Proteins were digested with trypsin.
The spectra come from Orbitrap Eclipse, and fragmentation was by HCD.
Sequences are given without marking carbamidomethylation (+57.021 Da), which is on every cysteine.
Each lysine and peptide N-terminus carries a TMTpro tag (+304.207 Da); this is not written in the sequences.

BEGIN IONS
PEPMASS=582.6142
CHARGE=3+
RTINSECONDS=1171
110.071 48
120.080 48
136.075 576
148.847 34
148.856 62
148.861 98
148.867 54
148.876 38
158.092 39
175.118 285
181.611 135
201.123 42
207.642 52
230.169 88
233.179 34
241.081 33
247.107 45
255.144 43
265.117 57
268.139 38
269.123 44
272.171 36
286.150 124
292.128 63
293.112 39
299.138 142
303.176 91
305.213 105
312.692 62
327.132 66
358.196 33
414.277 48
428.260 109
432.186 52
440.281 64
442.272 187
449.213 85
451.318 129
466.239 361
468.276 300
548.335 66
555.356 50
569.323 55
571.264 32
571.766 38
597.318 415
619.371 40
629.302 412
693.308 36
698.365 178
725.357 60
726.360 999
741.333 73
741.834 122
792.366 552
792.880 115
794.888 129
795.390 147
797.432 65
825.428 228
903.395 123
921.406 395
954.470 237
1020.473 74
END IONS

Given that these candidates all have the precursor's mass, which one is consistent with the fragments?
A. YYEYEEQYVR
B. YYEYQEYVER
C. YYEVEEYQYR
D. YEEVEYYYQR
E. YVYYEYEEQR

Answer D: YEEVEYYYQR. For the b and y ions, the match counts are 2 for A, 2 for B, 4 for C, 12 for D and 3 for E.

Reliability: 99%
Peaks accounted for:
- 726.360: b3
- 136.075: Y immonium
- 792.366: y5
- 597.318: b2
- 629.302: y4
- 921.406: y6
- 466.239: y3
- 468.276: b1
- 175.118: y1
- 954.470: b5
- 825.428: b4
- 698.365: a3
- 299.138: internal YY-CO
- 286.150: y2-NH3
- 903.395: y6-H2O
- 305.213: cleaved tag
- 303.176: y2
- 449.213: y3-NH3
- 1020.473: y7
- 327.132: internal YY
- 797.432: a4
- 440.281: a1
- 292.128: internal YQ
- 265.117: internal EY-CO
- 569.323: a2
- 158.092: y1-NH3
- 293.112: internal EY